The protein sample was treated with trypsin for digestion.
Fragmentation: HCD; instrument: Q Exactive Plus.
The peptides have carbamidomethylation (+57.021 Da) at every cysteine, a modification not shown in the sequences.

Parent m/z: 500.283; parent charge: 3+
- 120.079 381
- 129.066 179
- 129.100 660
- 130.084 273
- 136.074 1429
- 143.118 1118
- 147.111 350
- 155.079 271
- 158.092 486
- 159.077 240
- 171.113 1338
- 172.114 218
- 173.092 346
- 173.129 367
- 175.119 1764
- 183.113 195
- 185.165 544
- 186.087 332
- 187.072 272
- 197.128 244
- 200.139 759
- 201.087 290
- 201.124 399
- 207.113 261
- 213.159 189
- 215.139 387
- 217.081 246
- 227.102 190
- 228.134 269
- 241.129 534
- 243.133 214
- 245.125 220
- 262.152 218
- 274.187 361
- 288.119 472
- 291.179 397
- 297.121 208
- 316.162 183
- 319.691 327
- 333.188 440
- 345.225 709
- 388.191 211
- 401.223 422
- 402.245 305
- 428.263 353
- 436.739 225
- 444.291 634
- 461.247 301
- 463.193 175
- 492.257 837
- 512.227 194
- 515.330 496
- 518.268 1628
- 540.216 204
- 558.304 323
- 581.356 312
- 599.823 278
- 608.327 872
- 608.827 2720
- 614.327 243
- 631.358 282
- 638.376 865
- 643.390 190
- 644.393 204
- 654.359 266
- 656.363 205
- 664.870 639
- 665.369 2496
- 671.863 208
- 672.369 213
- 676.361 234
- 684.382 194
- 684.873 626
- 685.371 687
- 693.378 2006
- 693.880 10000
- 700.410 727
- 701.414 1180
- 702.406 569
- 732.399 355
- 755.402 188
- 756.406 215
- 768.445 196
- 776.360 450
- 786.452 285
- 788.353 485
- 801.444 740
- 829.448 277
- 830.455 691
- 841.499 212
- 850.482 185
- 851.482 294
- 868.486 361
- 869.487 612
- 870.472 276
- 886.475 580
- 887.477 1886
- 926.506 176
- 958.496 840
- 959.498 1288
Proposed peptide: LGITRPQ(deam)TLGQASR, very high, 98%
PTMs: deamidation on Q7
Formula: C63H111N21O21
Explained intensity: 23%
Marked peaks: a_2 143.118 | y_1-NH3 158.092 | b_2 171.113 | y_1 175.119 | y_2-NH3 245.125 | y_2 262.152 | y_3-NH3 316.162 | y_3 333.188 | int. GITR 428.263 | y_4 461.247 | y_5 518.268 | y_11^2 608.327 | y_6-NH3 614.327 | y_6 631.358 | y_12^2 664.870 | y_13^2 693.378 | y_7 732.399 | b_8-H2O 850.482 | b_8 868.486 | y_9 958.496